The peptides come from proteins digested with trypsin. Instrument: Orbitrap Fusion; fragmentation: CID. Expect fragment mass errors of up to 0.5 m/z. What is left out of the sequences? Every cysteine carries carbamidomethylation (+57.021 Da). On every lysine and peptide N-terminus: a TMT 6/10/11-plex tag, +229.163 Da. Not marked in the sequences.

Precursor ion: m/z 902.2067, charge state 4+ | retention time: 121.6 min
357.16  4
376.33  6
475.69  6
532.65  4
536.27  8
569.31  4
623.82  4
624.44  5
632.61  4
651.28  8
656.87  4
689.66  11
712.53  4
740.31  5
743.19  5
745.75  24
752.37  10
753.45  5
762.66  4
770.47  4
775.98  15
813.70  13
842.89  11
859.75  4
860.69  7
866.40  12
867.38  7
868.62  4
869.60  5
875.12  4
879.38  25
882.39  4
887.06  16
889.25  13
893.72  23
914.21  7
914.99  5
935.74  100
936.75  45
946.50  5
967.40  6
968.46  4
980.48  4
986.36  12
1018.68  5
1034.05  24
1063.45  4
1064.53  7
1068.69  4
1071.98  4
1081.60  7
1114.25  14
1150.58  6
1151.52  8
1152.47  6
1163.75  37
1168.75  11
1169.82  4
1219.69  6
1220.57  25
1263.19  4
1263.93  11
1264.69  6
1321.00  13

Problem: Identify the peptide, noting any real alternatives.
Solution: KGQTATSWCYDLPVCVLSNTNTDCK
Posterior probability: 99%

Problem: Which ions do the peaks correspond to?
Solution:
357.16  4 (?)
376.33  6 (y1)
475.69  6 (?)
532.65  4 (?)
536.27  8 (y2)
569.31  4 (?)
623.82  4 (?)
624.44  5 (?)
632.61  4 (?)
651.28  8 (y3)
656.87  4 (?)
689.66  11 (?)
712.53  4 (?)
740.31  5 (?)
743.19  5 (?)
745.75  24 (?)
752.37  10 (y4)
753.45  5 (y4 13C)
762.66  4 (?)
770.47  4 (?)
775.98  15 (?)
813.70  13 (?)
842.89  11 (?)
859.75  4 (?)
860.69  7 (?)
866.40  12 (y5)
867.38  7 (y5 13C)
868.62  4 (?)
869.60  5 (?)
875.12  4 (?)
879.38  25 (b11 2+)
882.39  4 (?)
887.06  16 (?)
889.25  13 (?)
893.72  23 (?)
914.21  7 (?)
914.99  5 (?)
935.74  100 (b12 2+)
936.75  45 (?)
946.50  5 (?)
967.40  6 (y6)
968.46  4 (y6 13C)
980.48  4 (?)
986.36  12 (?)
1018.68  5 (?)
1034.05  24 (?)
1063.45  4 (y7-H2O)
1064.53  7 (?)
1068.69  4 (?)
1071.98  4 (?)
1081.60  7 (y7)
1114.25  14 (?)
1150.58  6 (y8-H2O)
1151.52  8 (y8-NH3)
1152.47  6 (y8-NH3 13C)
1163.75  37 (?)
1168.75  11 (?)
1169.82  4 (?)
1219.69  6 (b17 2+)
1220.57  25 (?)
1263.19  4 (b18 2+)
1263.93  11 (?)
1264.69  6 (?)
1321.00  13 (?)